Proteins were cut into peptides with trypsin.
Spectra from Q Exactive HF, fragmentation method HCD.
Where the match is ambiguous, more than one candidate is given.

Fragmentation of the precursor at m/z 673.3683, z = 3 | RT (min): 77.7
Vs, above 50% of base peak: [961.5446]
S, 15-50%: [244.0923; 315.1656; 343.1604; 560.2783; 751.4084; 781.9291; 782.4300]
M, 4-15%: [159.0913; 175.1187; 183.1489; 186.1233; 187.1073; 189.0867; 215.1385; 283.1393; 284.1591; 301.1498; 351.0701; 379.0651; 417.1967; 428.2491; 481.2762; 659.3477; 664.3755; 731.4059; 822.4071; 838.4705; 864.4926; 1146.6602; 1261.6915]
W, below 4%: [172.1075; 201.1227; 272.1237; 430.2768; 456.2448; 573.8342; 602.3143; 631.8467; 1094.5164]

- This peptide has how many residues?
  It has 20 residues.

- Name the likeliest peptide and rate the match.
  AGDVITSLN[+0.9840]GKPISSFAALR (prob. 0.99)

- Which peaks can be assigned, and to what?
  {"y1": 175.1187, "GK internal": 186.1233, "TS internal": 189.0867, "SL internal": 201.1227, "IT internal": 215.1385, "b3": 244.0923, "GDV internal": 272.1237, "N[+0.9840]GK internal": 301.1498, "a4": 315.1656, "b4": 343.1604, "TSLN[+0.9840] internal": 417.1967, "a5": 428.2491, "y4": 430.2768, "b5": 456.2448, "y9^2": 481.2762, "y11^2": 573.8342, "y6": 664.3755, "y14^2": 731.4059, "y7": 751.4084, "y15^2": 781.9291, "y15^2 iso1": 782.4300, "y16^2": 838.4705, "y8": 864.4926, "y9": 961.5446, "y11": 1146.6602, "y12": 1261.6915}

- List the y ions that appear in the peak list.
  y1, y4, y6, y7, y8, y9, y11, y12, y14, y15 and y16.